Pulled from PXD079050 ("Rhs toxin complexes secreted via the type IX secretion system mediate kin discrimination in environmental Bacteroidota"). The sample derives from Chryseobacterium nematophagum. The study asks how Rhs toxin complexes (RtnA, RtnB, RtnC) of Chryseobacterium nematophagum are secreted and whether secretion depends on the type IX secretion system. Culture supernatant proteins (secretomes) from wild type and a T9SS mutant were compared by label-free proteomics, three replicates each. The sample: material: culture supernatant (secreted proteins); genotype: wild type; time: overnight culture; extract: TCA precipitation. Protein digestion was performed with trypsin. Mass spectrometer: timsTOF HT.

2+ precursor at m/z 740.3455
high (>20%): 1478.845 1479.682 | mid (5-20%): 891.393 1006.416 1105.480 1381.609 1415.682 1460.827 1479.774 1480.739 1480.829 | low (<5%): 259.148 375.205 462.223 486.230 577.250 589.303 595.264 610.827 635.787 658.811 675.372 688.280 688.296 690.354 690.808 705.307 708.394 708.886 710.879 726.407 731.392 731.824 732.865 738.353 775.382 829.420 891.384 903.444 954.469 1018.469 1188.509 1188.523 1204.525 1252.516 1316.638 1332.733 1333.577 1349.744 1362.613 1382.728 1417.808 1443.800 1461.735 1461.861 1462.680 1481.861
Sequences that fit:
1. VKM(ox)VDWQDGEEK - 99%
Modifications: oxidation on M3 | Molecular formula: C63H98N16O23S | Monoisotopic mass: 1478.6711 Da | Error: +3.6 ppm | Explained intensity: 52% | Order taken from the database: G9-E10
Identified fragments: b3 = 375.21 | y4 = 462.22 | y5 = 577.25 | b5 = 589.30 | y11-CH4SO²⁺ = 658.81 | y6-NH3 = 688.28 | y11²⁺ = 690.81 | y6 = 705.31 | p-NH3²⁺ = 731.82 | b6 = 775.38 | y7 = 891.38 | b7 = 903.44 | b8-CH4SO = 954.47 | y8 = 1006.42 | b8 = 1018.47 | y9 = 1105.48 | y10-CH4SO = 1188.52 | b10 = 1204.53 | y10 = 1252.52 | b11 = 1333.58 | y11-H2O = 1362.61 | p = 1479.68